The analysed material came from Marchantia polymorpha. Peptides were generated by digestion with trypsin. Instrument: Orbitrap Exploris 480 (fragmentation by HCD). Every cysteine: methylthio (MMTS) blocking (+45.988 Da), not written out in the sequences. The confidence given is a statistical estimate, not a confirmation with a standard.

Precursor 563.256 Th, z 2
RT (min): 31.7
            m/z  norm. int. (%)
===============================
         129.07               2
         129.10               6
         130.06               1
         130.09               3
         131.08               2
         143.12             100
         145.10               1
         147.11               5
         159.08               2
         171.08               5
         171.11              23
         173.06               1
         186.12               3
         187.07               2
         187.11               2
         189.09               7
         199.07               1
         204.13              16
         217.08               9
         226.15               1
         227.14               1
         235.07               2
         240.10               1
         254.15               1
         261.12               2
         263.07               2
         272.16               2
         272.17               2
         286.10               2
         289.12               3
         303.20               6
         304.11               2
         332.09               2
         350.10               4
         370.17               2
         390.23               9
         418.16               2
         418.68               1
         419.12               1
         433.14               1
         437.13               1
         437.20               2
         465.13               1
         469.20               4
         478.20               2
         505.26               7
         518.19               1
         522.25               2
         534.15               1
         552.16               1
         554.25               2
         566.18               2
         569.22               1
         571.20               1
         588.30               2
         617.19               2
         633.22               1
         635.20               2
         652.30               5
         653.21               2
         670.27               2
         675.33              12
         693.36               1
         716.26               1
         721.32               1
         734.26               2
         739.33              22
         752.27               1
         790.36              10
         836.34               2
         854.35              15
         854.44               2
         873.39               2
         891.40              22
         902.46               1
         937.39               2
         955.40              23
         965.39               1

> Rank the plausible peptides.
GITDSM(ox)DSVGK
Match confidence: 0.99

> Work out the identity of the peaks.
m/z 129.10: y1-18
m/z 130.09: y1-17
m/z 143.12: a2
m/z 147.11: y1
m/z 171.11: b2
m/z 186.12: y2-18
m/z 187.11: y2-17
m/z 189.09: internal TD-28
m/z 199.07: internal TD-18
m/z 204.13: y2
m/z 217.08: internal TD
m/z 235.07: internal SM(ox)
m/z 254.15: b3-18
m/z 263.07: internal M(ox)D
m/z 272.16: b3
m/z 286.10: internal TDS-18
m/z 303.20: y3
m/z 304.11: internal TDS
m/z 332.09: internal DSM(ox)-18
m/z 350.10: internal DSM(ox)
m/z 370.17: y7^2
m/z 390.23: y4
m/z 418.68: y8-18^2
m/z 437.13: internal SM(ox)DS
m/z 465.13: internal DSM(ox)D
m/z 469.20: y9-18^2
m/z 478.20: y9^2
m/z 505.26: y5
m/z 554.25: p-18^2
m/z 588.30: y6-64
m/z 652.30: y6
m/z 675.33: y7-64
m/z 721.32: y7-18
m/z 739.33: y7
m/z 790.36: y8-64
m/z 836.34: y8-18
m/z 854.35: y8
m/z 891.40: y9-64
m/z 937.39: y9-18
m/z 955.40: y9

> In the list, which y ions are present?
y1, y2, y3, y4, y5, y6, y7, y8 and y9.

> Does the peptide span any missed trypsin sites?
None present.

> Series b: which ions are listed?
b2 and b3.

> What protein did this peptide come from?
Rhodanese domain-containing protein (AXG93_4295s1340, A0A176WAV0), residues 257 to 267.